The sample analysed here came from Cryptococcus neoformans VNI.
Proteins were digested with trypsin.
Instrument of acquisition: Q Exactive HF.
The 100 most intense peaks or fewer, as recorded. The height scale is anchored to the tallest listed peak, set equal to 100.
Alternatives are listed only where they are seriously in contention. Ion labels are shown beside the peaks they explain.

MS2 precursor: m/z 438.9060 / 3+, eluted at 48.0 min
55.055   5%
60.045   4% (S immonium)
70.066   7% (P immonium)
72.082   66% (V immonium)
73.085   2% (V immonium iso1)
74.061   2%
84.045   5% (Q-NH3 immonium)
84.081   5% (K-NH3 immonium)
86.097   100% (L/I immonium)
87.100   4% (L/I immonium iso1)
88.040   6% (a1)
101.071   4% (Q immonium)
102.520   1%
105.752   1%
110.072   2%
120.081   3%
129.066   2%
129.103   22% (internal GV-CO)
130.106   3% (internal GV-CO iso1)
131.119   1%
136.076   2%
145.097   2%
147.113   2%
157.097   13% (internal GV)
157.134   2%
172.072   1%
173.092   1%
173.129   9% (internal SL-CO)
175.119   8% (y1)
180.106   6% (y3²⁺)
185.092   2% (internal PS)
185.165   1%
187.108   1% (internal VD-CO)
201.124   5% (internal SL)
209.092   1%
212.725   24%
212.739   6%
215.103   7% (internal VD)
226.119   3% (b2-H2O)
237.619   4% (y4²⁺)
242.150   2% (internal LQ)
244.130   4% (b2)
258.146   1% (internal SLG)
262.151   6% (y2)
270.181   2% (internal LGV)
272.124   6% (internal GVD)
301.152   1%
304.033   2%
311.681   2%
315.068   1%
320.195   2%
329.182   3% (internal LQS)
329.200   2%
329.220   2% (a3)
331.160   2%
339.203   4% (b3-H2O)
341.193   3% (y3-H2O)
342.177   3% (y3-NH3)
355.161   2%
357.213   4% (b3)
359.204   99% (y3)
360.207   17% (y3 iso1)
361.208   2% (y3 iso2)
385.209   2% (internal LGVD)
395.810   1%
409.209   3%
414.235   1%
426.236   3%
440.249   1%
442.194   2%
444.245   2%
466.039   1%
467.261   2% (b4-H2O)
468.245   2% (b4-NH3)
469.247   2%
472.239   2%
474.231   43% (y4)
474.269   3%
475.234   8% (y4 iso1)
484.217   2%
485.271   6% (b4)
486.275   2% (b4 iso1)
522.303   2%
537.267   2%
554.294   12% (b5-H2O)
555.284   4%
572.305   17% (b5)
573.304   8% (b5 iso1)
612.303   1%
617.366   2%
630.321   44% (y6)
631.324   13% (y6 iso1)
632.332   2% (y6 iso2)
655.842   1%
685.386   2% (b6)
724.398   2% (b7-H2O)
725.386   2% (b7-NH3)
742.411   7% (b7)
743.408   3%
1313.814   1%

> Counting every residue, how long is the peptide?
12 amino acid residues.

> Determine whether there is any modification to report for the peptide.
No.

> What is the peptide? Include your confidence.
- DKLQSLGVDPSR (99%)